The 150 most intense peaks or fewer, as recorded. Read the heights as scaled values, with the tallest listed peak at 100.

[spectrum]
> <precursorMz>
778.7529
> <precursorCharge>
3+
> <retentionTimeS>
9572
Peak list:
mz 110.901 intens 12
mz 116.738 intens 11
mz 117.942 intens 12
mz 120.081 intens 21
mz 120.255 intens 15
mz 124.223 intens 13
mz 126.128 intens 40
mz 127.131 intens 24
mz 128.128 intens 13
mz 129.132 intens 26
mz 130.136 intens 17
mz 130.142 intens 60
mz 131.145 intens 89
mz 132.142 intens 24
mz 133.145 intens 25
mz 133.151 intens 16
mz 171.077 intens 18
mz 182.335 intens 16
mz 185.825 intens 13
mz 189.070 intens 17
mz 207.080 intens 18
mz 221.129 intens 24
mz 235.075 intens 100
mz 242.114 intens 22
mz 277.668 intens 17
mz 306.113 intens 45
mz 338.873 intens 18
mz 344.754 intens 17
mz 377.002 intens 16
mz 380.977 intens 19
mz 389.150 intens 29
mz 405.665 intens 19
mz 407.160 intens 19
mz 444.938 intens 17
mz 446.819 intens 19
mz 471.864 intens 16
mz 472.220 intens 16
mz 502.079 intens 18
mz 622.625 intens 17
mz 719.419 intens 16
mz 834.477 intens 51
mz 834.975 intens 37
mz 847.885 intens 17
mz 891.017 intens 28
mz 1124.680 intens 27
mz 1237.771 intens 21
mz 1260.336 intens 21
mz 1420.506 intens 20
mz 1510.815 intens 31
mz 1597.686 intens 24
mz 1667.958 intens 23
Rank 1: M[+15.9949]SATFIGNSTAIQELFK[+304.2071]R [90%]
Theoretical neutral mass: 2333.2374 Da | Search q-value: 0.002 | Observed mass: 2333.237 Da
Interpreted peaks:
m/z 235.075: b2
m/z 131.145: tag reporter
m/z 130.142: tag reporter
m/z 834.477: y12²⁺
m/z 306.113: b3
m/z 126.128: tag reporter
m/z 834.975: y12²⁺ M+1
m/z 389.150: b4-H2O
m/z 891.017: y13²⁺
m/z 1124.680: y6
m/z 129.132: tag reporter
m/z 133.145: tag reporter
m/z 132.142: tag reporter
m/z 127.131: tag reporter
m/z 1667.958: y12
m/z 242.114: b3-CH4SO
m/z 1237.771: y7
m/z 120.081: immonium F
m/z 407.160: b4
m/z 207.080: a2
m/z 171.077: b2-CH4SO
m/z 130.136: tag reporter
m/z 133.151: tag reporter
m/z 128.128: tag reporter

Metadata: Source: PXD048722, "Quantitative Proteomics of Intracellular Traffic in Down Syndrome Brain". The sample is from Mus musculus. The sample: strain: Ts65Dn x B6C3F1 offspring; material: cerebral cortex synaptic fraction; extract: Triton-insoluble synaptic fraction. Enzymatic digestion was performed using trypsin. The mass spectrometer was Orbitrap Fusion.